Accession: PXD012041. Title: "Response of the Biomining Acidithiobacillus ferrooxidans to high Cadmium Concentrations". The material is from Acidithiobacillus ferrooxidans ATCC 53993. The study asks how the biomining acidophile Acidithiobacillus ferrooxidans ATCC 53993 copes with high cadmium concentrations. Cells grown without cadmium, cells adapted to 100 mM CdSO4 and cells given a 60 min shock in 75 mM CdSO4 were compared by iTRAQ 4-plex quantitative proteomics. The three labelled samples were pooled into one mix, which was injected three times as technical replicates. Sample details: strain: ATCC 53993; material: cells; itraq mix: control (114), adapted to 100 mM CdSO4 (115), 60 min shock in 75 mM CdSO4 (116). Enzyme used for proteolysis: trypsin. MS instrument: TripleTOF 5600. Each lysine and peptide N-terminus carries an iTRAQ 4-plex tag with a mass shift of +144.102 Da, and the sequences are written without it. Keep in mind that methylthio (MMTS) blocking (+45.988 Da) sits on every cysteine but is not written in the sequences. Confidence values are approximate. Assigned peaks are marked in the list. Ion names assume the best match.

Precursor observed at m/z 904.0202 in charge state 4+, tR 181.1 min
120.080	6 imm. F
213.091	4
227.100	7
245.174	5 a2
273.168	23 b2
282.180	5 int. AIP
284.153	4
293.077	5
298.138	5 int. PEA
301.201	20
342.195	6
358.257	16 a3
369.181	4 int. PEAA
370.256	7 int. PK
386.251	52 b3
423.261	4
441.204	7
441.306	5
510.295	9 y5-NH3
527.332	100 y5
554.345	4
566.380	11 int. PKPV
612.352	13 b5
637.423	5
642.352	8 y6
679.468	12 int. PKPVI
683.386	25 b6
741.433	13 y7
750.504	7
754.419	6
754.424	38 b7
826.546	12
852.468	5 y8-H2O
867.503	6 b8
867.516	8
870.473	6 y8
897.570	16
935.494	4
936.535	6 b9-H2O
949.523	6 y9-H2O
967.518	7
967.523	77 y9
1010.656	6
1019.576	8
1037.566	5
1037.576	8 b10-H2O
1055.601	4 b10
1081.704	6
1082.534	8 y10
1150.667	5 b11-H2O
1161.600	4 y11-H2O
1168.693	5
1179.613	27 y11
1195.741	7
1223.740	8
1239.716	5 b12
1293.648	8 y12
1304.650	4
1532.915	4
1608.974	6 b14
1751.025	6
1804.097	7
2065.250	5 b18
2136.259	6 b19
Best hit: GAIPEAALSTLAPKPVIFALANPDPEVDPALAR
How sure: almost certain
Alternative assignments: none
Chemical formula: C160[13C]6H270N40[15N]2O47
Theoretical neutral mass: 3612.0171 Da
Explained intensity: 73%
Bond coverage: 19 of 32
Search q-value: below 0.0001
Neutral mass: 3612.052 Da
Order taken from the database: G1-A2, P4-E5, S9-T10, L11-A12, P13-K14, P15-F18, L20-A21, P29-R33